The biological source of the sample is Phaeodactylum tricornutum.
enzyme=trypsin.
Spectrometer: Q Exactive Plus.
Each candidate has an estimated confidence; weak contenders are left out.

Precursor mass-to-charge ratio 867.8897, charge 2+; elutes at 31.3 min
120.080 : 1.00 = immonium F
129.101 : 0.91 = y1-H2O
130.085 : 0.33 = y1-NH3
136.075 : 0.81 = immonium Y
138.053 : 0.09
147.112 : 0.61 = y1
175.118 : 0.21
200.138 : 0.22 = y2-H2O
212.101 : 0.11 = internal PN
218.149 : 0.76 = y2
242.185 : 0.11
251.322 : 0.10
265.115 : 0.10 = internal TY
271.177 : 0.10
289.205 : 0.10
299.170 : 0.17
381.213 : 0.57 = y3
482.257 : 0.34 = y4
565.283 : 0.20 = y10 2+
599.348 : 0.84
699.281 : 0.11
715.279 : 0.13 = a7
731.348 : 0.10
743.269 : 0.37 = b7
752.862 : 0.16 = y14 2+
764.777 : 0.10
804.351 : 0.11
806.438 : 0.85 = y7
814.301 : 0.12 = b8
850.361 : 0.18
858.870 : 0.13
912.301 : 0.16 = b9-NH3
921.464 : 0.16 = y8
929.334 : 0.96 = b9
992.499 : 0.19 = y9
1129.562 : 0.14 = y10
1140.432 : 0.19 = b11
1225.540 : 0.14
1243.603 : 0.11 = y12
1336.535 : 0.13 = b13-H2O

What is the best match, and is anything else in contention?
DDFNGGHADPNLTYAK - 0.99

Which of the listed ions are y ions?
y1, y2, y3, y4, y7, y8, y9, y10, y12 and y14.

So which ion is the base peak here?
m/z 120.080 is identified as immonium F, representing the immonium ion of phenylalanine.